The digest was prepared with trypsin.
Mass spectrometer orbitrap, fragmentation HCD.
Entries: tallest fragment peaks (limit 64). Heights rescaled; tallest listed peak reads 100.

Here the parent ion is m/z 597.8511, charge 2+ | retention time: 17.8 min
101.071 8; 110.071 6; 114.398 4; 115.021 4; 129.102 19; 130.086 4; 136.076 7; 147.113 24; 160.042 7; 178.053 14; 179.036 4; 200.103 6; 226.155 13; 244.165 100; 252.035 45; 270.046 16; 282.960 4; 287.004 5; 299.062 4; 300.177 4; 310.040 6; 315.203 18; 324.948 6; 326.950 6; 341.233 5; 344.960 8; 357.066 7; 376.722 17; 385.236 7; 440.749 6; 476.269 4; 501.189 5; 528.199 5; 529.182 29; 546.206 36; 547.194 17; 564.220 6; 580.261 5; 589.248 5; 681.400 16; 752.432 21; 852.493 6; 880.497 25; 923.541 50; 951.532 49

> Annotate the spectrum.
y1 +K (147.113) | y2 +P (244.165) | y3 +A (315.203) | b3 +LAR (341.233) | b7 (681.400) | b8 +A (752.432) | b8^2 (376.722) | b9 +Q (880.497) | b9^2 (440.749) | b10 +A (951.532) | b10^2 (476.269) | y1-18 (129.102) | y1-17 (130.086) | y2-18 (226.155) | a10 (923.541) | int(AQ) (200.103) | Imm-Q (101.071)

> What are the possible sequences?
#1 LARPTAAAQAPK [99%]

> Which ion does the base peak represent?
Peak m/z 244.165 -> y2: the last 2 residues (PK), charge 1+.

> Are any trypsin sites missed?
Missed sites: 0.